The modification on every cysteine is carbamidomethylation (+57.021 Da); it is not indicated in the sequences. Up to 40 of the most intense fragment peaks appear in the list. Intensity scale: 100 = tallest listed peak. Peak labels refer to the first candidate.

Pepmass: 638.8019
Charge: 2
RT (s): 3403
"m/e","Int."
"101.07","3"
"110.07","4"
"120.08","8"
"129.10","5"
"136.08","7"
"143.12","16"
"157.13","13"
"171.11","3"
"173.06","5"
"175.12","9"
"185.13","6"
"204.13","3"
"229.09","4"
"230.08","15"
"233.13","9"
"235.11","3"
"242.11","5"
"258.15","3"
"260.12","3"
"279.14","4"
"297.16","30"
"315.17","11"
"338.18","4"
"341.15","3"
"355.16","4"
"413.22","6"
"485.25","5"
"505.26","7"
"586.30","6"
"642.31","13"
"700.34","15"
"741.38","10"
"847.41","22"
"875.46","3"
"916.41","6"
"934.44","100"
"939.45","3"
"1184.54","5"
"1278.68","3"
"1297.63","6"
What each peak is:
- y1 +R, 175.12
- y2 +Y, 338.18
- y3 +F, 485.25
- y4 +T, 586.30
- y5 +N, 700.34
- y6 +F, 847.41
- y7 +S, 934.44
- b2 +GD, 173.06
- b3 +G, 230.08
- internal-GI-CO, 143.12
- internal-GI, 171.11
- internal-SF, 235.11
- internal-GIS, 258.15
- imm F, 120.08
- imm Y, 136.08
Peptide candidates: {"GDGISFNTFYR": "99%"}
Molecular formula: C58H81N15O18; Calculated mass: 1275.5884 Da; Precursor error: +0.7 ppm; Explained intensity: 57%; Protein match: Uncharacterized protein (SMACR_07104, A0A8S8ZJI2); Residues: 62-72; Species: Sordaria macrospora; Measured neutral mass: 1275.589 Da

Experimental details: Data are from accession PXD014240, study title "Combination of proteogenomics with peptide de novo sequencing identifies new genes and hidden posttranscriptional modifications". Sample origin: Sordaria macrospora. Recorded for this sample: strain: R19027 (wild type); genotype: wild type; genome: PRJNA391581; material: mycelium; time: 7 days; medium: BMM liquid medium; method: trypsin digestion, pH 8. Protease used: trypsin.